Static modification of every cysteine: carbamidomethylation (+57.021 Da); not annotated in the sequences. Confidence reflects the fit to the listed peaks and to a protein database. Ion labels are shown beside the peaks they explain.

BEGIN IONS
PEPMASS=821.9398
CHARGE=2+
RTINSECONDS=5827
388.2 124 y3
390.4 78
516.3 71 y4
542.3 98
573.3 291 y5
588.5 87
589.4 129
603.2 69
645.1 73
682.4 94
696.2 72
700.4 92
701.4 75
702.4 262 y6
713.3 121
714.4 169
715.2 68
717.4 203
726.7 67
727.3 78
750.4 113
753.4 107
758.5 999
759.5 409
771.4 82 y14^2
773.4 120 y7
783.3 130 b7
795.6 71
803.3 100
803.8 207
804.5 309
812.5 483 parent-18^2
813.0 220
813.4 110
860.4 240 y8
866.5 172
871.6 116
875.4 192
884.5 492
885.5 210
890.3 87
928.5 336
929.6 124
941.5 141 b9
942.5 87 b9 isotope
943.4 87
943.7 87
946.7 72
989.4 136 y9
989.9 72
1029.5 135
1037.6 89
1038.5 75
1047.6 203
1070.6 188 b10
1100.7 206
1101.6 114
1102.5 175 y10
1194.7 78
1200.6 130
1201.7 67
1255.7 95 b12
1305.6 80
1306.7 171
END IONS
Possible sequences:
  TLINVLESAEGQNVR - 0.99
PTMs: none | Explained intensity: 26% | Source protein: AAA+ ATPase domain-containing protein (AB1Y20_001654, A0AB34KE80) | Position in protein: 1603-1617 | Residues the ladder does not order: L2-V5, N13-R15

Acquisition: The sample material stems from Prymnesium parvum. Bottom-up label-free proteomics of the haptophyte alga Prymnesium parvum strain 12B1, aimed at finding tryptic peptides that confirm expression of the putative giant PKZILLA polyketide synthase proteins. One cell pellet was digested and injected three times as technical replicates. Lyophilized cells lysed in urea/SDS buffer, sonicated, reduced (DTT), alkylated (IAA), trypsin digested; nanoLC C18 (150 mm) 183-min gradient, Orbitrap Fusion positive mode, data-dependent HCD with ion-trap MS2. Sample details: strain: 12B1; material: lyophilized cell pellet; extract: tryptic peptides (urea/SDS lysate). The sample was digested using trypsin. The measurements used Orbitrap Fusion as the mass spectrometer and CID for fragmentation. Fragment masses are of low resolution, good to about 0.5 m/z.